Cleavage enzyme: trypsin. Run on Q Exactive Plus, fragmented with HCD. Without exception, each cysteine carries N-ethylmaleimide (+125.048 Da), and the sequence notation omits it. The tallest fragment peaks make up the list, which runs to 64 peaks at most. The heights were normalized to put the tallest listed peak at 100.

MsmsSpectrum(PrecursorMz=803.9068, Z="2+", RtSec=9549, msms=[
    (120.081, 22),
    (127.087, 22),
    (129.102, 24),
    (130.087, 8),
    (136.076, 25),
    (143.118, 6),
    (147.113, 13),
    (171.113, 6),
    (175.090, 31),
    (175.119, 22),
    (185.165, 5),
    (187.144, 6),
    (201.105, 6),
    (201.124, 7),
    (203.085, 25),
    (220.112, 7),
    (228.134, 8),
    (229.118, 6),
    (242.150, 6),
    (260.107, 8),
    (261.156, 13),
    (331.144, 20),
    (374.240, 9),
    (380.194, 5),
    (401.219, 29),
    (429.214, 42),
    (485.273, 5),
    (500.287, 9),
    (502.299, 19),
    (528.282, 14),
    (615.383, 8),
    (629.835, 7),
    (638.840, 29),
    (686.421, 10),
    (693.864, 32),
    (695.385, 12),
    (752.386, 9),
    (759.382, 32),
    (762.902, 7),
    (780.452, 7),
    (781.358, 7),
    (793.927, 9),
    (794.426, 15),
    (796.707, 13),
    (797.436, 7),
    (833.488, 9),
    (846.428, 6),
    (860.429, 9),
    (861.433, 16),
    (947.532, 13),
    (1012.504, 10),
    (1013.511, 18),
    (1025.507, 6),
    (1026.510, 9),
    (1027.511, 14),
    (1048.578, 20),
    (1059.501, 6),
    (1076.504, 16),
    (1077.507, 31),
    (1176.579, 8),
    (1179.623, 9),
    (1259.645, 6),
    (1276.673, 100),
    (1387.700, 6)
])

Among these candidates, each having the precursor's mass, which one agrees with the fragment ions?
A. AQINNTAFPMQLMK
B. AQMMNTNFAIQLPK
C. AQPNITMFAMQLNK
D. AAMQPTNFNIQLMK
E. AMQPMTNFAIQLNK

Final answer: E, AMQPMTNFAIQLNK. Number of matched b and y ions: 2 for A, 4 for B, 4 for C, 1 for D and 14 for E.

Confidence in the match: 99%
Fragment ions: immonium F 120.08; y_1-18 129.10; y_1-17 130.09; y_1 147.11; a_2 175.09; b_2 203.09; int LN 228.13; int IQ 242.15; int MQ 260.11; y_2 261.16; b_3 331.14; y_3 374.24; y_4-17 485.27; y_4 502.30; y_5 615.38; y_11-18^2+ 629.84; y_11^2+ 638.84; y_6 686.42; y_12-18^2+ 693.86; y_13-18^2+ 759.38; y_7 833.49; y_8 947.53; y_9 1048.58; y_10 1179.62; y_11-17 1259.65; y_11 1276.67; y_12-17 1387.70